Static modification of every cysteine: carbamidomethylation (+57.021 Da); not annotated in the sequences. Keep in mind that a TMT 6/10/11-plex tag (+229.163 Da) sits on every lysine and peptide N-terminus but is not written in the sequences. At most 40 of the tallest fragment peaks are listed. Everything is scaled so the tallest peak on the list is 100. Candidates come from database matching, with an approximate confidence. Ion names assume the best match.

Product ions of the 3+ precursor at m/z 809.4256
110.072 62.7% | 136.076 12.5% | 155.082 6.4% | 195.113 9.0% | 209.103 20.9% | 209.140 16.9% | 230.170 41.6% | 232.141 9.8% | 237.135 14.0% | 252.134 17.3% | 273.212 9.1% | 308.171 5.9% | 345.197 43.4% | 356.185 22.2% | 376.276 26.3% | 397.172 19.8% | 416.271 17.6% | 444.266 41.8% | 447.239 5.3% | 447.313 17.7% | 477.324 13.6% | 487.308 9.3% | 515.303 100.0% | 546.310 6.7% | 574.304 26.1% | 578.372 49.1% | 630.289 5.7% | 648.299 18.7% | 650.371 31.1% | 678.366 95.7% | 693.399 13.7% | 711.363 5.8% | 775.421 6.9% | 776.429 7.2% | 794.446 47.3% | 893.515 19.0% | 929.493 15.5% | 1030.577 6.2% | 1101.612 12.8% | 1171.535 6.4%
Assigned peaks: 376.276 (y1); 477.324 (y2); 578.372 (y3); 693.399 (y4); 794.446 (y5); 893.515 (y6); 1030.577 (y7); 1101.612 (y8); 345.197 (b1); 444.266 (b2); 515.303 (b3); 678.366 (b4); 775.421 (b5); 929.493 (b7); 776.429 (y5-H2O); 416.271 (a2); 487.308 (a3); 650.371 (a4); 155.082 (int(PG)); 195.113 (int(PP)); 209.103 (int(AH)); 209.140 (int(HV-CO)); 237.135 (int(HV)); 252.134 (int(PPG)); 308.171 (int(AHV)); 397.172 (int(PPSN(deam))); 110.072 (imm H); 136.076 (imm Y); 230.170 (tag ion)
Possible sequences:
  DVAYPPGPPSN(deam)AHVTDTTK, high
Chemical formula: C102[13C]8H170N24[15N]2O35; Calculated mass: 2425.2531 Da; Intensity explained: 85%; Protein: Titin (Ttn, A2ASS6); Protein positions: 22457-22475; Taxon: Mus musculus; Order not shown by the fragments: P6-G7, P8-N11

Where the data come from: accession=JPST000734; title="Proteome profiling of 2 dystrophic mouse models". The sample derives from Mus musculus. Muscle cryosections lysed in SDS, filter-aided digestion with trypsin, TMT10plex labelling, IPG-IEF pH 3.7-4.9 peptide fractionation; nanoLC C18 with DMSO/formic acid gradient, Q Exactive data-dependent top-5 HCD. Sample conditions: strain: C57BL/6 background; material: tibialis anterior muscle; health: mixed: healthy and Duchenne muscular dystrophy models; time: 80 weeks of age; multiplexed genotypes: wild type, mdx, mdx52 (3 mice each); fraction: IEF fraction 24. The protease used was trypsin. Instrument = Q Exactive; fragmentation = HCD.